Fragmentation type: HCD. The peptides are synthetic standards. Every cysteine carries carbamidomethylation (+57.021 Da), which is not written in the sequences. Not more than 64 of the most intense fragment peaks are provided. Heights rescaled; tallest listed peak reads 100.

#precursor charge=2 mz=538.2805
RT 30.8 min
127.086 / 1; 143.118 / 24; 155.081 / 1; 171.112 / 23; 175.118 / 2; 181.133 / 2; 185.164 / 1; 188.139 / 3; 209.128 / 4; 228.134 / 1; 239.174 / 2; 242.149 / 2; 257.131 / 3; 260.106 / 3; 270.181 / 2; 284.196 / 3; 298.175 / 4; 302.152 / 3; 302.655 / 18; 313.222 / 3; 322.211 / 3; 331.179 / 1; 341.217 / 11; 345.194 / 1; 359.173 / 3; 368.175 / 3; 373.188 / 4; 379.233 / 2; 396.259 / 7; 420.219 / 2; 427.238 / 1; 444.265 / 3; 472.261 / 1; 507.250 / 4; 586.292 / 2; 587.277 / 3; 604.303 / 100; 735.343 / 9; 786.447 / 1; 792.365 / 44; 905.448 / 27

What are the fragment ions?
{"143.118": "a2", "171.112": "b2", "175.118": "y1", "270.181": "int VLG", "284.196": "b3", "302.152": "int LGM", "302.655": "y6(2+)", "313.222": "a4", "341.217": "b4", "359.173": "y7-H2O(2+)", "368.175": "y7(2+)", "420.219": "y4", "444.265": "a5", "472.261": "b5", "507.250": "y5", "586.292": "y6-H2O", "587.277": "y6-NH3", "604.303": "y6", "735.343": "y7", "792.365": "y8", "905.448": "y9"}

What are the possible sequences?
{"AVLGMPSSTGR": 0.99}

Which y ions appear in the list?
y1, y4, y5, y6, y7, y8 and y9.

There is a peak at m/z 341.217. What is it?
The peak at m/z 341.217 comes from b4, that is, the first 4 residues (AVLG), charge 1+.

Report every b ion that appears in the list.
b2, b3, b4 and b5.